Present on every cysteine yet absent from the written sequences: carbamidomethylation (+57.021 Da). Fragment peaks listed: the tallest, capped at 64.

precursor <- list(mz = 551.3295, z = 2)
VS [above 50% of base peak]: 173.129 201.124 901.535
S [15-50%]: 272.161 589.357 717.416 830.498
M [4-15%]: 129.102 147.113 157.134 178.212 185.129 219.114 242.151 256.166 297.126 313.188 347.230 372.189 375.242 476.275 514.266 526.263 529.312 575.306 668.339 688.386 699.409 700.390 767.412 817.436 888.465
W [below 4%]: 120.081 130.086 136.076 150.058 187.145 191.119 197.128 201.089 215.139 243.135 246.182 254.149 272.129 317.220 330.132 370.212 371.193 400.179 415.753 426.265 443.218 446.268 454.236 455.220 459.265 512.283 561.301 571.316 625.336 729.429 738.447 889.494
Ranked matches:
  SLAIQLETVK | 0.99
Mods: none
Molecular formula: C49H88N12O16
Theoretical neutral mass: 1100.6441 Da
Cleavages seen: 8 of 9
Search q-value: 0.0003
Protein match: Thyroid receptor-interacting protein 11-like isoform X1 (LOC113505488, A0A7E5WV30)
Protein positions: 1117-1126
Measured neutral mass: 1100.644 Da
Peak labels: y1 at 147.113; y2 at 246.182; y3 at 347.230; y4 at 476.275; y5 at 589.357; y6 at 717.416; y7 at 830.498; y7++ at 415.753; y8 at 901.535; b2 at 201.124; b3 at 272.161; y1-H2O at 129.102; y1-NH3 at 130.086; y6-H2O at 699.409; y6-NH3 at 700.390; b3-H2O at 254.149; a2 at 173.129; internal LA-CO at 157.134; internal LA at 185.129; internal LE-CO at 215.139; internal IQ at 242.151; internal LE at 243.135; internal AIQ at 313.188; internal QLE at 371.193

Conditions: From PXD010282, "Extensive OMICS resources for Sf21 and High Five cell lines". Species in the dataset: Spodoptera frugiperda and Trichoplusia ni. Conditions of this sample: strain: High Five; material: cells; extract: tryptic peptides, high pH reversed-phase prefractionated; method: MaxQuant Andromeda peak list, HCD FTMS. The proteins were cleaved with trypsin. Charge deconvolution was applied to those fragments whose charge was readable.